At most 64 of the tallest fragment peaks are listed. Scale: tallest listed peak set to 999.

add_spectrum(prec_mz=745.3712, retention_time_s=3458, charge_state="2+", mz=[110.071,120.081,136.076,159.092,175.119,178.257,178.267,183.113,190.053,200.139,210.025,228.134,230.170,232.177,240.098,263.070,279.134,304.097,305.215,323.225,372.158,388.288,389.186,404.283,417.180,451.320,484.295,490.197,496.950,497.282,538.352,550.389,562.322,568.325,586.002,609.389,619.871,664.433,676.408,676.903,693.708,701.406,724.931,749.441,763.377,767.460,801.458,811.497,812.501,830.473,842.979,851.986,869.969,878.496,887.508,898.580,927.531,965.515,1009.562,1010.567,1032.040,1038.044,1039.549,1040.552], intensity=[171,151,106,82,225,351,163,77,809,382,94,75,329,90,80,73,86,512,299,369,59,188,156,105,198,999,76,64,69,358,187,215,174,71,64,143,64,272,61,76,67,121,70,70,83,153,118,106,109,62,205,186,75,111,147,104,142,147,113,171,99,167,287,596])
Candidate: [+42.0106]-M[+15.9949]NIM[+15.9949]DFNVK[+304.2071]
Estimated confidence: 0.99
Mods: acetylation on the N-terminus, oxidation on M1, oxidation on M4 and a TMTpro tag on K9
Elemental formula: C58[13C]7H105N13[15N]2O20S2
Monoisotopic mass: 1488.7277 Da
Error: +0.1 ppm
Intensity explained: 35%
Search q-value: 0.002
From protein: Endophilin-B1 (Sh3glb1, Q9JK48)
Observed mass: 1488.728 Da
Annotation: 451.320 [y1], 550.389 [y2], 664.433 [y3], 811.497 [y4], 190.053 [b1], 304.097 [b2], 417.180 [b3], 1009.562 [y6-CH4SO], 240.098 [b2-CH4SO], 389.186 [a3], 490.197 [int(NIM[+15.9949]D)], 120.081 [F immonium], 305.215 [intact tag], 812.501 [y4 M+1]

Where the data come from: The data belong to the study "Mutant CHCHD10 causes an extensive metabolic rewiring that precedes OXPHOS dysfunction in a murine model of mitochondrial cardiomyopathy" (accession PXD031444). The sample comes from Mus musculus. Sample conditions: material: heart. Digestion protease: trypsin. Instrument: Orbitrap Fusion Lumos; fragmentation: HCD.